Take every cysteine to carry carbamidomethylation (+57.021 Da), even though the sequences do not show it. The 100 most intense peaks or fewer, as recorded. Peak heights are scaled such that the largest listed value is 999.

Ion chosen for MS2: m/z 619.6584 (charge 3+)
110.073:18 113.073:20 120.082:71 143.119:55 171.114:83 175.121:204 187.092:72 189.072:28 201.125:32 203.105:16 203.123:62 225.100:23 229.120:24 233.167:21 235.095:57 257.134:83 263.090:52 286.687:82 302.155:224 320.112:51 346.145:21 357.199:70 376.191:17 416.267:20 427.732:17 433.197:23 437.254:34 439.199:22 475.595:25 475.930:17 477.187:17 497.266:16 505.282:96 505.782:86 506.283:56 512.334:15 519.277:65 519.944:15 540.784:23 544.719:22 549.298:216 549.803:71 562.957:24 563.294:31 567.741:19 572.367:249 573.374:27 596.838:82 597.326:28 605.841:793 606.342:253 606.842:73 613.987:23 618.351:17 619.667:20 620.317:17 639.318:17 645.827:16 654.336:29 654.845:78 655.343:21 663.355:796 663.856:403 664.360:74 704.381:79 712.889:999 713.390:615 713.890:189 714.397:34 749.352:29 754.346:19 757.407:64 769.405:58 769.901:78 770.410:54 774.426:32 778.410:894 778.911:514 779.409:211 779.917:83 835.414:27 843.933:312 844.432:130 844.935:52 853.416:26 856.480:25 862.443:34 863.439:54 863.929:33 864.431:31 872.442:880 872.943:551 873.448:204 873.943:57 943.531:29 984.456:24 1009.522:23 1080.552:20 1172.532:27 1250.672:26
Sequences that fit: {"LGMMVDLSHVSDAVARR": 0.99}
Mods: none
Elemental formula: C77H133N25O24S2
Error: +7.4 ppm
Backbone bonds with an ion: 11 of 16
Residues whose order the peaks leave open: S8-H9, S11-D12, A13-R16
Explained peaks: {"175.121": "y1", "572.367": "y5", "286.687": "y5++", "774.426": "y7", "437.254": "y8++", "549.298": "y10++", "605.841": "y11++", "663.355": "y12++", "712.889": "y13++", "778.410": "y14++", "519.277": "y14+++", "843.933": "y15++", "562.957": "y15+++", "872.442": "y16++", "171.114": "b2", "302.155": "b3", "433.197": "b4", "757.407": "y7-NH3", "497.266": "y9-NH3++", "540.784": "y10-NH3++", "596.838": "y11-H2O++", "597.326": "y11-NH3++", "654.845": "y12-NH3++", "704.381": "y13-NH3++", "769.405": "y14-H2O++", "769.901": "y14-NH3++", "835.414": "y15-NH3++", "863.439": "y16-H2O++", "863.929": "y16-NH3++", "143.119": "a2", "613.987": "parent-NH3+++", "189.072": "int. GM", "201.125": "int. LS", "225.100": "int. SH", "229.120": "int. DL", "235.095": "int. MM-CO", "263.090": "int. MM", "320.112": "int. GMM", "346.145": "int. MVD", "439.199": "int. HVSD", "477.187": "int. MMVD", "110.073": "imm. H", "549.803": "y10++ M+1", "563.294": "y15+++ M+1", "573.374": "y5 M+1", "606.342": "y11++ M+1", "606.842": "y11++ M+2", "655.343": "y12-NH3++ M+1", "663.856": "y12++ M+1", "664.360": "y12++ M+2", "713.390": "y13++ M+1", "713.890": "y13++ M+2", "714.397": "y13++ M+3", "770.410": "y14-NH3++ M+1", "778.911": "y14++ M+1", "779.409": "y14++ M+2", "779.917": "y14++ M+3", "844.432": "y15++ M+1", "844.935": "y15++ M+2", "864.431": "y16-NH3++ M+1", "872.943": "y16++ M+1", "873.448": "y16++ M+2", "873.943": "y16++ M+3"}

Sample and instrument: Origin (species): Homo sapiens. Digested with trypsin. MS2 fragmentation method: HCD.